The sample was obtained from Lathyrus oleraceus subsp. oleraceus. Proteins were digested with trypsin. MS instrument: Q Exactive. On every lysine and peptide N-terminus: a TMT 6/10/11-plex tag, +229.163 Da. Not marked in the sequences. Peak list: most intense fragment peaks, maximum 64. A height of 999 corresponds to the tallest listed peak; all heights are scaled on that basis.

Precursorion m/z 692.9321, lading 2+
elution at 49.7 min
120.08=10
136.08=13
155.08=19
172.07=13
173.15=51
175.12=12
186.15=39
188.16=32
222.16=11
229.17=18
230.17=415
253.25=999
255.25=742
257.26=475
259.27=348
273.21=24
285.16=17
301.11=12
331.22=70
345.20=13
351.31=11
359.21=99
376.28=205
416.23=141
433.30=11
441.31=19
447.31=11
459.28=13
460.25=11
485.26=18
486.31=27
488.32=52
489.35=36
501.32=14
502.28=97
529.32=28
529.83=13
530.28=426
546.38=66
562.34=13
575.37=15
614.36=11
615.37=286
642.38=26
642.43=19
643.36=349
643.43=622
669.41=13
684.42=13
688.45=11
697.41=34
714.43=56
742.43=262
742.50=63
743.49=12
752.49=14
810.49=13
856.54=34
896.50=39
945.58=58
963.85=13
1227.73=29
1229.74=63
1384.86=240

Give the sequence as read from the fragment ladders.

Since the precursor at m/z 692.9321 has charge 2+, its neutral mass is 1383.850 Da.

y ladder as read from the C-terminus, with water plus a proton (19.018) as the base:
y1 376.28: +357.26 = K(+229.16)
y3 546.38: +170.10 = a gap that could be A + V, or G + L/I
y4 643.43: +97.05 = P
y5 742.50: +99.07 = V
Interval from the last y ion to the full peptide (MH+): 642.36 = residues not identified by this step

Series: b; read from: N-terminus; start: a proton (1.007):
b1 359.21: +358.20 = E with the terminal +229.16
b2 416.23: +57.02 = G
b3 530.28: +114.05 = N
b4 643.36: +113.08 = L/I
b5 742.43: +99.07 = V
b7 896.50: +154.07 = a gap that could be G + P
Final b -> MH+ less water: 470.35 = a gap that could be K(+229.16) + L/I

The complement of y 546.38 lies 57.02 from b 896.50: G
The complement of y 376.28 lies 113.08 from b 896.50: L/I

Record: peptide EGNIVPGIK, matched; mass 1383.849 Da, calculated. The masses do not tell L from I, so that choice is not read from the ladders.

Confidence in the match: almost certain, 99%
Peak assignments:
643.43	y4
530.28	b3
230.17	intact tag
643.36	b4
615.37	a4
742.43	b5
1384.86	prec
376.28	y1
416.23	b2
359.21	b1
502.28	a3
331.22	a1
546.38	y3
742.50	y5
714.43	a5
896.50	b7
285.16	internal GNI
684.42	prec-NH3^2+